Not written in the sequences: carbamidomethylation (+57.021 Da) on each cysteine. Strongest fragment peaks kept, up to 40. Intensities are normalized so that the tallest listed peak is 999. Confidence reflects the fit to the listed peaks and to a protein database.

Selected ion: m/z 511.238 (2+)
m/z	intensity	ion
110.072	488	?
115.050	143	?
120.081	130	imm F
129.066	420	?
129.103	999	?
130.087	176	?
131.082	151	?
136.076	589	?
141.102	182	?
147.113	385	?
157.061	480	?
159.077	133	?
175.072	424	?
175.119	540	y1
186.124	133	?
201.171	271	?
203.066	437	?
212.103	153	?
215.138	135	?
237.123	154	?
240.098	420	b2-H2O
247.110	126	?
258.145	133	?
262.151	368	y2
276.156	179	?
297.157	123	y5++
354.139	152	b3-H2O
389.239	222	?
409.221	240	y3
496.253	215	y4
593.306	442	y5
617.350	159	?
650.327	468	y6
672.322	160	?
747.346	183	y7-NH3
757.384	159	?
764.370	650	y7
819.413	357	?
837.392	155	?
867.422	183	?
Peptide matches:
1. EQNGPSFSR | 0.99
PTMs: none
Molecular formula: C42H64N14O16
Monoisotopic mass: 1020.4625 Da
Matched intensity: 34%
Backbone bonds with an ion: 7 of 8
Source protein: BAT2 N-terminal domain-containing protein (GEV33_003390, A0A8J6HT04)
Organism: Tenebrio molitor
Measured neutral mass: 1020.461 Da
Order not shown by the fragments: E1-Q2

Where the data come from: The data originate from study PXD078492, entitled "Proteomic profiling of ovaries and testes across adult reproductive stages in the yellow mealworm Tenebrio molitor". Species sampled: Tenebrio molitor. Sample details: material: ovary; time: 1 days post-eclosion. The protease here was trypsin. Instrument: Q Exactive HF (fragmentation by HCD).